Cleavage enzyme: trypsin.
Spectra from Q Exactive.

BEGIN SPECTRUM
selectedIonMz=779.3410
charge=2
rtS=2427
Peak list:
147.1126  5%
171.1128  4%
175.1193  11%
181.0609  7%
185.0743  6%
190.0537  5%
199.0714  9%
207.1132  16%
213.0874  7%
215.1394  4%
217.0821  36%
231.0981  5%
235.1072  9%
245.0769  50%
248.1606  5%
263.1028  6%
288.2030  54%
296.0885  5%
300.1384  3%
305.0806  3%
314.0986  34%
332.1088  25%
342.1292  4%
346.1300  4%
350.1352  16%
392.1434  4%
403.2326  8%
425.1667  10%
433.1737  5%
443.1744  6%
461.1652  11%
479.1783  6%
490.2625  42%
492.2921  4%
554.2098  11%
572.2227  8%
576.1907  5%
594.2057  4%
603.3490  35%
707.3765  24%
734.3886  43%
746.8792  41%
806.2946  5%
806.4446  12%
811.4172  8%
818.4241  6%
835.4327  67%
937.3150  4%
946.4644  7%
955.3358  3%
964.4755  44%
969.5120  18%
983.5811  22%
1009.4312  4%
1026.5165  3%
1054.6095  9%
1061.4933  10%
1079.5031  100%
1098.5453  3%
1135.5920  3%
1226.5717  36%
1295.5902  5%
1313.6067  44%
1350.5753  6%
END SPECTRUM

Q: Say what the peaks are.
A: 175.1193 = y1, 207.1132 = int SF-CO, 213.0874 = int ET-H2O, 217.0821 = a2, 231.0981 = int ET, 235.1072 = int SF, 245.0769 = b2, 263.1028 = int FD, 288.2030 = y2, 314.0986 = b3-H2O, 332.1088 = b3, 350.1352 = int SFD, 392.1434 = int FDE, 403.2326 = y3, 461.1652 = b4-H2O, 479.1783 = b4, 490.2625 = y4, 576.1907 = b5-H2O, 594.2057 = b5, 603.3490 = y5, 734.3886 = y6, 835.4327 = y7, 946.4644 = y8-H2O, 955.3358 = b8, 964.4755 = y8, 1061.4933 = y9-H2O, 1079.5031 = y9, 1226.5717 = y10, 1295.5902 = y11-H2O, 1313.6067 = y11

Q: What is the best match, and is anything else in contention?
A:
  DESFDETMISDLR | 0.99